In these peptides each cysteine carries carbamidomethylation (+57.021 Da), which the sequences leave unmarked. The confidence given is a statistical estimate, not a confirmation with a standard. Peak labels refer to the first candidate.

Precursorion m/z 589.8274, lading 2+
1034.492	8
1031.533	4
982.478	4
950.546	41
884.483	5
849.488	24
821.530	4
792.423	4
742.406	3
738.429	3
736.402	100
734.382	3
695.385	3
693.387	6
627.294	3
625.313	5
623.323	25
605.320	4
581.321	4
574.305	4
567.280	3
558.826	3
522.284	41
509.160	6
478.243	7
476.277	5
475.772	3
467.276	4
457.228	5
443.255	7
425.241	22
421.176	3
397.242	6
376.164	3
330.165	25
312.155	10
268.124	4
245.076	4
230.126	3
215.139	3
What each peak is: 522.284 -> y4; 623.323 -> y5 +T; 736.402 -> y6 +I; 849.488 -> y7 +I; 425.241 -> y7^2+; 950.546 -> y8 +T; 475.772 -> y8^2+; 330.165 -> b3 +DLT; 443.255 -> b4 +I; 605.320 -> y5-H2O; 312.155 -> b3-H2O; 581.321 -> prec-NH3^2+; 215.139 -> int. LT
Possible identities:
1) DLTIITPFMK	firm
Modified residues: none | Formula: C55H91N11O15S | Theoretical neutral mass: 1177.6417 Da | Bond coverage: 5 of 9

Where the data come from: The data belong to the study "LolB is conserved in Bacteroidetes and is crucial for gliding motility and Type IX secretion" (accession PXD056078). Species sampled: Flavobacterium johnsoniae. Protease: trypsin. Note that the instrument was timsTOF Pro.